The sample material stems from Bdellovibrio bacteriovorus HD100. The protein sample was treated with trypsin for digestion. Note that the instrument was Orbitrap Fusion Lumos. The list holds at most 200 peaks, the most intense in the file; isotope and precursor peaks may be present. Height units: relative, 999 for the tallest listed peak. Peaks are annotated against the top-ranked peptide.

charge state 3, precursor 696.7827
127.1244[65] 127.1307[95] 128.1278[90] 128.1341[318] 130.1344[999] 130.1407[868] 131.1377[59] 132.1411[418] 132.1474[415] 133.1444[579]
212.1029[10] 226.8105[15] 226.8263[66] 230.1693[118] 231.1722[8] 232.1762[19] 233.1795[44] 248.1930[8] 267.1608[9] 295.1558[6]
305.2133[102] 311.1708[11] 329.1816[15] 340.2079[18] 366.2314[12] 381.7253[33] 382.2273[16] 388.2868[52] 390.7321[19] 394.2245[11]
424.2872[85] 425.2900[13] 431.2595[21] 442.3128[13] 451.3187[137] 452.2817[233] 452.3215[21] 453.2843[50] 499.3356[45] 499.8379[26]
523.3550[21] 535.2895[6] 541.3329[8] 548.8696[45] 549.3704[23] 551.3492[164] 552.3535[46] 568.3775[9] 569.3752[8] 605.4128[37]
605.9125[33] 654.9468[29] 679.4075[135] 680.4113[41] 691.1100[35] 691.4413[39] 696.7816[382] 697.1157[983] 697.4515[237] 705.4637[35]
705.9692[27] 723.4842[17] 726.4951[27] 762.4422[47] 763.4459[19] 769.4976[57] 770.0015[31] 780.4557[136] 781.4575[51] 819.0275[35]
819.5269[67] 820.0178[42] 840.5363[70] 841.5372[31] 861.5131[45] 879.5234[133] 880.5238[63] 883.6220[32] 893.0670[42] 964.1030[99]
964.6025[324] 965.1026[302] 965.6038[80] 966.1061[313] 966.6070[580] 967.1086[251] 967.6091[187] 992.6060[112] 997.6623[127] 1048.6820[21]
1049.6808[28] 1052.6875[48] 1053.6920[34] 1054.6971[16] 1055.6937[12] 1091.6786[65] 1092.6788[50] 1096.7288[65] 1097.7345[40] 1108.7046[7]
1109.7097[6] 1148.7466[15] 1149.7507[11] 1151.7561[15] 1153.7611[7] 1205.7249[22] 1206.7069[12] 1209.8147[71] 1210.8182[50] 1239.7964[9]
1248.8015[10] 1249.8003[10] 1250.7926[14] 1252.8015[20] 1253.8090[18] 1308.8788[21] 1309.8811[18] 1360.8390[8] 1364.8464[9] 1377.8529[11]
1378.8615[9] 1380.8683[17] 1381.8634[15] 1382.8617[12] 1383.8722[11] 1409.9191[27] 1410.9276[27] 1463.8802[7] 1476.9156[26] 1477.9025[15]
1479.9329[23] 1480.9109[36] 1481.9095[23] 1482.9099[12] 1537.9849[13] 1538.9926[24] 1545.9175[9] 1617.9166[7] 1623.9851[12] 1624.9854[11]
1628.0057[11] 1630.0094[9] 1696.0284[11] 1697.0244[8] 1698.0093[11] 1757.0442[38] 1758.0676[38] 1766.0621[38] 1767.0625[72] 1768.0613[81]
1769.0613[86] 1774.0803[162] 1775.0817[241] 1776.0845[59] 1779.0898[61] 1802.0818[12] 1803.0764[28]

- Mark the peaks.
  451.3187: y_1 | 883.6220: y_2 | 442.3128: y_2²⁺ | 997.6623: y_3 | 499.3356: y_3²⁺ | 1096.7288: y_4 | 548.8696: y_4²⁺ | 1209.8147: y_5 | 605.4128: y_5²⁺ | 1308.8788: y_6 | 654.9468: y_6²⁺ | 1409.9191: y_7 | 705.4637: y_7²⁺ | 1537.9849: y_8 | 769.4976: y_8²⁺ | 819.0275: y_9²⁺ | 452.2817: b_1 | 551.3492: b_2 | 679.4075: b_3 | 780.4557: b_4 | 879.5234: b_5 | 992.6060: b_6 | 1091.6786: b_7 | 1205.7249: b_8 | 762.4422: b_4-H2O | 861.5131: b_5-H2O | 424.2872: a_1 | 523.3550: a_2 | 691.1100: parent-NH3³⁺ | 696.7816: parent³⁺ | 311.1708: int VQT-H2O | 329.1816: int VQT | 305.2133: intact tag | 127.1244: reporter | 127.1307: reporter | 128.1278: reporter | 128.1341: reporter | 130.1344: reporter | 130.1407: reporter | 131.1377: reporter | 132.1411: reporter | 132.1474: reporter | 133.1444: reporter | 425.2900: a_1 M+1 | 452.3215: y_1 M+1 | 453.2843: b_1 M+1 | 499.8379: y_3²⁺ M+1 | 549.3704: y_4²⁺ M+1 | 552.3535: b_2 M+1 | 605.9125: y_5²⁺ M+1 | 680.4113: b_3 M+1 | 691.4413: parent-NH3³⁺ M+1 | 705.9692: y_7²⁺ M+1 | 763.4459: b_4-H2O M+1 | 770.0015: y_8²⁺ M+1 | 781.4575: b_4 M+1 | 819.5269: y_9²⁺ M+1 | 880.5238: b_5 M+1 | 1092.6788: b_7 M+1 | 1097.7345: y_4 M+1 | 1210.8182: y_5 M+1 | 1309.8811: y_6 M+1 | 1410.9276: y_7 M+1 | 1538.9926: y_8 M+1

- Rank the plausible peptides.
  [+304.2071]-FVQTVLVNK[+304.2071]K[+304.2071]
Posterior probability: 0.99

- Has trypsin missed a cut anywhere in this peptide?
  The number of missed sites is 1: after K9.

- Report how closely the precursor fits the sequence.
  The theoretical m/z is 696.7836, which gives an error of -1.2 ppm.